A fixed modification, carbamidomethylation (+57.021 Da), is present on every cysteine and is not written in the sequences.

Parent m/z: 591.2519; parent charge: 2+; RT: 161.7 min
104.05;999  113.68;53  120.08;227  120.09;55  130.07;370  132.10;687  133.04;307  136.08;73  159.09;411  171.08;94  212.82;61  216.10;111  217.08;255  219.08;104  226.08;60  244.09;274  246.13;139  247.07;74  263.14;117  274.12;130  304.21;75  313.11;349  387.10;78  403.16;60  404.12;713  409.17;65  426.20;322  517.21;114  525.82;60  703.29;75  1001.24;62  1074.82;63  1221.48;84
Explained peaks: 132.10 y1; 263.14 y2; 244.09 b2; 404.12 b3; 517.21 b4; 703.29 b5; 226.08 b2-H2O; 387.10 b3-NH3; 216.10 a2; 217.08 int(TD); 219.08 int(DM-CO); 246.13 int(CL-CO); 247.07 int(DM); 274.12 int(CL); 403.16 int(ECL); 104.05 imm. M; 133.04 imm. C(cam); 159.09 imm. W
Candidate: NECLWTDML (confidence 0.99)
Molecular formula: C50H76N12O17S2
Theoretical neutral mass: 1180.4893 Da
Precursor error: -0.0 ppm
Matched intensity: 70%
Bonds covered: 6 of 8
Source protein: Metalloproteinase inhibitor 3 (TIMP3, P35625)
Position in protein: 161-169
Peptide ends: one end was not made by the enzyme

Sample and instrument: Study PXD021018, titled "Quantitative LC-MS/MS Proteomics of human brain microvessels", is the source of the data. The sample derives from Homo sapiens. Recorded for this sample: material: brain microvessels; extract: tryptic peptides (FASP). Proteolysis was carried out with trypsin. Precursors were fragmented using HCD; instrument: Q Exactive HF.